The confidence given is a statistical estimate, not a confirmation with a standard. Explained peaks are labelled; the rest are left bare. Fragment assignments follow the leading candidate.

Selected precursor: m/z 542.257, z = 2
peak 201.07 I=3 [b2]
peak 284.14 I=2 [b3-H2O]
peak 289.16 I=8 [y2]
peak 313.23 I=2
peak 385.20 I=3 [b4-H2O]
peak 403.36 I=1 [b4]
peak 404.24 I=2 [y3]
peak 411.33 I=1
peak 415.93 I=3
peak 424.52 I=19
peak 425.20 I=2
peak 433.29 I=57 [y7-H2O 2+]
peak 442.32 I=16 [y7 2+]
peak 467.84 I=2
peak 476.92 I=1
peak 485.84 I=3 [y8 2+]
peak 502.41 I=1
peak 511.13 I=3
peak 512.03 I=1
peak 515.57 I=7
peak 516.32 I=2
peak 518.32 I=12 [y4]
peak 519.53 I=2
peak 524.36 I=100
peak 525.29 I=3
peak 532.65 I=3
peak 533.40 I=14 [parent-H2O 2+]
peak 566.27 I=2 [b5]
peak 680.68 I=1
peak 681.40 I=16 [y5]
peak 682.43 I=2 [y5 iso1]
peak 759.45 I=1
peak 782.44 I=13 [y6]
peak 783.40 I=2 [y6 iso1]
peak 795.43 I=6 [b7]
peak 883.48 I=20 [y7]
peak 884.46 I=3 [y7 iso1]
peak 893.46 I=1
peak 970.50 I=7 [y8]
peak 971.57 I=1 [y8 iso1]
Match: ISTTYNDNR (99%)
PTMs: none; Formula: C44H70N14O18; Theoretical neutral mass: 1082.4993 Da; Cleavages seen: 7 of 8; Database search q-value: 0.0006; Protein: DUF3048 domain-containing protein (SAMN02745229_01244, A0A1M5X2G3); Location: 219-227; Species: Butyrivibrio fibrisolvens; Precursor neutral mass: 1082.499 Da; Residues whose order the peaks leave open: N8-R9

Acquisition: Recorded for this sample: medium: YCFA medium. Peptides were generated by digestion with trypsin. Fragmentation type: CID. The fragment scans are low resolution (about ±0.5 m/z).